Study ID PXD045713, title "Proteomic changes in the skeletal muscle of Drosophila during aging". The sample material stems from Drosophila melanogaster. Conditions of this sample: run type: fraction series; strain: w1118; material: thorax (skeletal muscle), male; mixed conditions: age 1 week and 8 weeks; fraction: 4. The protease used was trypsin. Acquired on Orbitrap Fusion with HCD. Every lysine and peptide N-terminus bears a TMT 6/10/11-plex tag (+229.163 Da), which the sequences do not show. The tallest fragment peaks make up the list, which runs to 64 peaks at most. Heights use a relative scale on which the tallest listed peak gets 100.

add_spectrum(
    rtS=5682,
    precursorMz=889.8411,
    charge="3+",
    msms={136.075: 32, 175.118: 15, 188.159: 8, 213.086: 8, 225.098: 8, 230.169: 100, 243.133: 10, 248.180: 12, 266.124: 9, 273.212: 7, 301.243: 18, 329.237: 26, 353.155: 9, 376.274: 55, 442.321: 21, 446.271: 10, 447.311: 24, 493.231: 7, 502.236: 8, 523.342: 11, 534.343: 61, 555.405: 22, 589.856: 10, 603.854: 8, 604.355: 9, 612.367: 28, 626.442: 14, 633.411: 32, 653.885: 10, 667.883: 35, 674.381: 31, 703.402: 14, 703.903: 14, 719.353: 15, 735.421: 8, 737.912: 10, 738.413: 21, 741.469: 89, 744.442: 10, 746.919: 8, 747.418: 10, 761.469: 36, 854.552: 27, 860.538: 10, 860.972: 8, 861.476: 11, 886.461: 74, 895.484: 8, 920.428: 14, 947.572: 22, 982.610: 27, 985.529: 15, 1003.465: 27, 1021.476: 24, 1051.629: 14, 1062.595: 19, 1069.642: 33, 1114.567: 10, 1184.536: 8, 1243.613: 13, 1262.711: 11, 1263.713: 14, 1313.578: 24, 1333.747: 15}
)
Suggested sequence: VLLADLQSHQASIDSVQVSAK (very strong, 99%)
PTMs: only the fixed ones | Molecular formula: C111[13C]8H201N29[15N]2O37 | Calculated monoisotopic mass: 2666.5009 Da | Matched intensity: 65% | Bonds covered: 20 of 20 | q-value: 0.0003 | Precursor neutral mass: 2666.501 Da | Order not shown by the fragments: none
Assignments: internal-SH = 225.098 | whole tag = 230.169 | internal-HQ = 266.124 | a1 = 301.243 | b1 = 329.237 | internal-QSH = 353.155 | y1 = 376.274 | b2 = 442.321 | y2 = 447.311 | y3 = 534.343 | b3 = 555.405 | b9++ = 603.854 | b9++ isotope = 604.355 | b4 = 626.442 | y4 = 633.411 | b10++ = 667.883 | b11++ = 703.402 | b11++ isotope = 703.903 | b12-H2O++ = 737.912 | b5 = 741.469 | y5-NH3 = 744.442 | b12++ = 746.919 | b12++ isotope = 747.418 | y5 = 761.469 | b6 = 854.552 | y6 = 860.538 | b14++ = 860.972 | b14++ isotope = 861.476 | b15-H2O++ = 895.484 | y7 = 947.572 | b7 = 982.610 | b8-H2O = 1051.629 | y8 = 1062.595 | b8 = 1069.642 | y10 = 1262.711 | y10 isotope = 1263.713 | y11 = 1333.747
Likely co-fragmented peptide: WSTDGSGTYEIEEVPDVELGTR [z=3] - y1 = 175.118 | y4 = 446.271 | y6 = 674.381 | b4 = 719.353 | y8 = 886.461 | b7 = 920.428 | y9 = 985.529 | b8 = 1021.476 | y10 = 1114.567 | b9 = 1184.536 | y11 = 1243.613 | b10 = 1313.578